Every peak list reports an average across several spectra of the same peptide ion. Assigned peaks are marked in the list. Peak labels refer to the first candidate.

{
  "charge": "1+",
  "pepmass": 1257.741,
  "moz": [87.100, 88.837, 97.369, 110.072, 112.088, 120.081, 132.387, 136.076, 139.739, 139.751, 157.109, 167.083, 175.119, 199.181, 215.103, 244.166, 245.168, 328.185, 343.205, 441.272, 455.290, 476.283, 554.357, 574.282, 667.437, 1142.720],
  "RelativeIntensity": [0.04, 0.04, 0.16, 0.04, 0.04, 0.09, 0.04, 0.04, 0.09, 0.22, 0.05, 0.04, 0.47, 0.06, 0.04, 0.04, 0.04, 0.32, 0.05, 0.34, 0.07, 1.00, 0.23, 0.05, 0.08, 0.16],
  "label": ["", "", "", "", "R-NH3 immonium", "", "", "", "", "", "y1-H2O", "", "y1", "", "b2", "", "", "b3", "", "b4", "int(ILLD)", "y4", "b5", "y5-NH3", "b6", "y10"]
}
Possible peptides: {"DVIILLDSITR": 0.99}
Mods: none
Formula: C56H100N14O18
Theoretical neutral mass: 1256.7340 Da
Residues the ladder does not order: S8-T10

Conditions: The analysed material came from Escherichia coli. Precursors were fragmented using HCD.